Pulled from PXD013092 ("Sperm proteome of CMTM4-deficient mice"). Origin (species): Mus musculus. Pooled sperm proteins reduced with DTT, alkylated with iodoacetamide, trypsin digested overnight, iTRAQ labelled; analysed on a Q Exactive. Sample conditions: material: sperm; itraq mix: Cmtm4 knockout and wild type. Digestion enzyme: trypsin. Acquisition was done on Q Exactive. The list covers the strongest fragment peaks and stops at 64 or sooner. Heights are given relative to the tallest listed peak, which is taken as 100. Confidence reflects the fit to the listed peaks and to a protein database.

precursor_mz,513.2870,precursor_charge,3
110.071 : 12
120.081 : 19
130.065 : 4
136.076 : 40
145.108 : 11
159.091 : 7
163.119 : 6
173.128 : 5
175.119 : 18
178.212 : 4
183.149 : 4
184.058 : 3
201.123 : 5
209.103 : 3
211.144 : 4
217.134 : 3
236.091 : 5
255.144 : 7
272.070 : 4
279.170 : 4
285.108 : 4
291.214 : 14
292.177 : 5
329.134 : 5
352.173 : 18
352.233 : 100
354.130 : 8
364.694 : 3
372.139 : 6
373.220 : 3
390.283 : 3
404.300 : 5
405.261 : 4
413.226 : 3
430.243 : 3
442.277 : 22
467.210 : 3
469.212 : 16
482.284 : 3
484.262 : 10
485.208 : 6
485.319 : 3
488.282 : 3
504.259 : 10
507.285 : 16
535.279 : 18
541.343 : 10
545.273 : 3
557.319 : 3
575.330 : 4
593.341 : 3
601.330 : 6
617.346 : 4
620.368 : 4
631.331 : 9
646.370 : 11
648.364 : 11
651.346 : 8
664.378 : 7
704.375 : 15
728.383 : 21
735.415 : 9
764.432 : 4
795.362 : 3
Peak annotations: 120.081: immonium F, 175.119: y1, 507.285: p-H2O 3+, 704.375: y6, 145.108: tag ion, 646.370: b5-H2O, 504.259: y4, 735.415: b6, 664.378: b5, 255.144: y2-NH3, 292.177: b1, 405.261: b2, 575.330: b4-H2O, 617.346: y5, 373.220: y3, 593.341: b4
Best hit: (itraq4)-FLSTAAVSLMTPR - very strong
Mods: an iTRAQ 4-plex tag on the N-terminus
Calculated mass: 1536.8456 Da
Intensity explained: 24%
Neutral mass: 1536.839 Da
Stretches of unproven order: S3-T4, T11-P12